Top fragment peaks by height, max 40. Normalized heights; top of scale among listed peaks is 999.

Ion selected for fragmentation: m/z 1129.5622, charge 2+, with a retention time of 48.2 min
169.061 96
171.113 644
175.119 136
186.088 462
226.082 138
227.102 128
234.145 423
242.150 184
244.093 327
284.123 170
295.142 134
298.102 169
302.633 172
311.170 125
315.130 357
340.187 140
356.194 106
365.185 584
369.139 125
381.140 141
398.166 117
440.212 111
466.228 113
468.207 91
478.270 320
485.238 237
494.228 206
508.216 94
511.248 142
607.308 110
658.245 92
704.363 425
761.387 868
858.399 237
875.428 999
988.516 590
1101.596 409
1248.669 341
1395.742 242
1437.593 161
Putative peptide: AVANESGSFFFLINGPEIMSK (99%)
Modifications: none | Elemental formula: C103H156N24O31S | Mass error: +0.4 ppm | Bond coverage: 15 of 20 | Protein match: vesicle-fusing ATPase (EmuJ_000471600, A0A068XZ47) | Protein positions: 250-270 | Protein's organism: Echinococcus multilocularis | Neutral mass: 2257.110 Da | Stretches of unproven order: A1-V2, S6-F9, S20-K21
Fragment ions:
234.145: y2
365.185: y3
478.270: y4
607.308: y5
704.363: y6
761.387: y7
875.428: y8
988.516: y9
1101.596: y10
1248.669: y11
1395.742: y12
171.113: b2
242.150: b3
356.194: b4
485.238: b5
858.399: y8-NH3
468.207: b5-NH3
186.088: internal AN
226.082: internal NE-H2O
227.102: internal PE
244.093: internal NE
284.123: internal GPE
295.142: internal FF
315.130: internal ANE
340.187: internal PEI
398.166: internal NGPE

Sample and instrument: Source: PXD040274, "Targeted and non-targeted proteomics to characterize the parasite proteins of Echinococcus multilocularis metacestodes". Sample source (organism): Echinococcus multilocularis. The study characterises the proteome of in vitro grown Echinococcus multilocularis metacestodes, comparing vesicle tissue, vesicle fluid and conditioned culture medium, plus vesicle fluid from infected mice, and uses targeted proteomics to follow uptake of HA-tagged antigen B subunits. The digesting enzyme was trypsin. Ions fragmented via HCD.